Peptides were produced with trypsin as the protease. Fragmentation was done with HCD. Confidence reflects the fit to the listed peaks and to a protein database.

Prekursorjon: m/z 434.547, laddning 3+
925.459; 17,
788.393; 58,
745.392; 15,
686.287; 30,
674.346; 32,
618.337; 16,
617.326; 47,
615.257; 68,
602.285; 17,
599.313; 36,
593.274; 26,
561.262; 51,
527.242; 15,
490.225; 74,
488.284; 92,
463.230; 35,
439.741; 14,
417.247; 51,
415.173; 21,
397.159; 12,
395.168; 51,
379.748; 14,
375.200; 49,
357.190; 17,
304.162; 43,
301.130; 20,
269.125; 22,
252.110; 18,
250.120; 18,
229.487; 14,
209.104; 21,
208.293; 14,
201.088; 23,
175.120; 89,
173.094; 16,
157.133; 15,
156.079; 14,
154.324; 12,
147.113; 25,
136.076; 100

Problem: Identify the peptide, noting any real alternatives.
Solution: VNYHNLADAER - secure, 99%

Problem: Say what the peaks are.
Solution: 175.12 (y1+); 304.16 (y2+); 375.20 (y3+); 490.23 (y4+); 561.26 (y5+); 674.35 (y6+); 788.39 (y7+); 925.46 (y8+); 463.23 (y8++); 357.19 (y3-H2O+); 593.27 (y10-NH3++); 173.09 (internal-AE-CO); 201.09 (internal-AE); 252.11 (internal-HN); 301.13 (internal-YH); 415.17 (internal-NYH); 136.08 (imm. Y)

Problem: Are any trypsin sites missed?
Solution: It has none.